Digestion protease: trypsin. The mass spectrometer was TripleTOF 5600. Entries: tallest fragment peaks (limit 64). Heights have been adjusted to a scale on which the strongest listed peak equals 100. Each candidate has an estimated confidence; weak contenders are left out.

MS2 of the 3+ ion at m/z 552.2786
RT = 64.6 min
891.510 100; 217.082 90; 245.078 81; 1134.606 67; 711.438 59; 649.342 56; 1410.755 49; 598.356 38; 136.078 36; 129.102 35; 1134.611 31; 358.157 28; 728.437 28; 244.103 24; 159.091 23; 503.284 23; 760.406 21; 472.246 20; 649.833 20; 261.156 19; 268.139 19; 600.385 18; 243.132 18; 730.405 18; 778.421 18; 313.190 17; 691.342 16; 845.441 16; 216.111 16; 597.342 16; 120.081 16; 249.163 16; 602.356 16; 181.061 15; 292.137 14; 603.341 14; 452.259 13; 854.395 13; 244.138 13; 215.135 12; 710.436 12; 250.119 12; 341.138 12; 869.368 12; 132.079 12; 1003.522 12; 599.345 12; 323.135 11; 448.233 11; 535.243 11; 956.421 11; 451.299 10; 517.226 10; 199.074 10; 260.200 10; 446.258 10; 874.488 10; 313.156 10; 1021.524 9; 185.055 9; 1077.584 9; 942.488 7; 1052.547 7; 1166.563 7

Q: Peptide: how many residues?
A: Residues: 13.

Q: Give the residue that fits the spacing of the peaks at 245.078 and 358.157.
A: The distance between the peaks is 113.079, which fits the residue mass of leucine or isoleucine (L/I), 113.084.

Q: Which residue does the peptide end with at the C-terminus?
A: That is leucine or isoleucine (L/I).

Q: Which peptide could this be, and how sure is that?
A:
- DELYGWYQRPSKL (prob. 99%)

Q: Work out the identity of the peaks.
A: {"Y immonium": 136.078, "W immonium": 159.091, "a2": 217.082, "b2": 245.078, "y2": 260.200, "PSK internal": 313.190, "b3": 358.157, "y7^2+": 446.258, "YQR internal": 448.233, "y5": 600.385, "y10^2+": 649.342, "y6-18": 710.436, "y6": 728.437, "y7-17": 874.488, "y7": 891.510, "y8": 1077.584, "y9": 1134.606, "y11": 1410.755}

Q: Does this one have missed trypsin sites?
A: 1 missed: after K12.

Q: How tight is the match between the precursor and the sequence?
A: A theoretical m/z of 552.2790 puts the error at -0.7 ppm.

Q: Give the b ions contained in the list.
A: b2 and b3.

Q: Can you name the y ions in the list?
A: y2, y5, y6, y7, y8, y9, y10 and y11.